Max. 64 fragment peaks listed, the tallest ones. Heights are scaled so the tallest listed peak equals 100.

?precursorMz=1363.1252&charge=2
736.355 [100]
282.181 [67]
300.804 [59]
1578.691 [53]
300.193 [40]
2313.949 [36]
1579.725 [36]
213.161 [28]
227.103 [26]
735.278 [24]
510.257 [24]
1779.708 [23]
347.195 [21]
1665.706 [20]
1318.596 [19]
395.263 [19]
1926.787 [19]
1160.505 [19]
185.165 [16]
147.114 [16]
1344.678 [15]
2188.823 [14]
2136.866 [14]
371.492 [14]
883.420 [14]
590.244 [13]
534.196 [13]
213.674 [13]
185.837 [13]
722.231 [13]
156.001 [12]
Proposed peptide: IVSLPEC(cam)FNSPYGTNYFPEYAEK
Estimated confidence: 90%
Lower-ranked matches: none close
Modifications: carbamidomethylation on C7
Molecular formula: C126H177N27O39S
Calculated mass: 2724.2418 Da
Intensity explained: 59%
Bonds covered: 9 of 22
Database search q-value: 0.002
From protein: Omega-amidase NIT2 (Nit2, Q497B0)
Protein's organism: Rattus norvegicus
Ions assigned: 147.114 y1 | 185.165 a2 | 213.161 b2 | 227.103 int PE | 282.181 b3-H2O | 300.193 b3 | 347.195 y3 | 395.263 b4-H2O | 510.257 y4 | 590.244 int PEYAE | 735.278 int PEC(cam)FNS | 736.355 y6 | 883.420 y7 | 1318.596 y11 | 1578.691 y13

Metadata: Sample origin: Rattus norvegicus. Conditions of this sample: strain: Sprague-Dawley; material: liver; treatment: none (standard diet alone); dose: 0 mg/kg body weight; medium: standard diet; time: 12 weeks. Proteins were proteolysed with trypsin. Instrument: Q Exactive (fragmentation by HCD).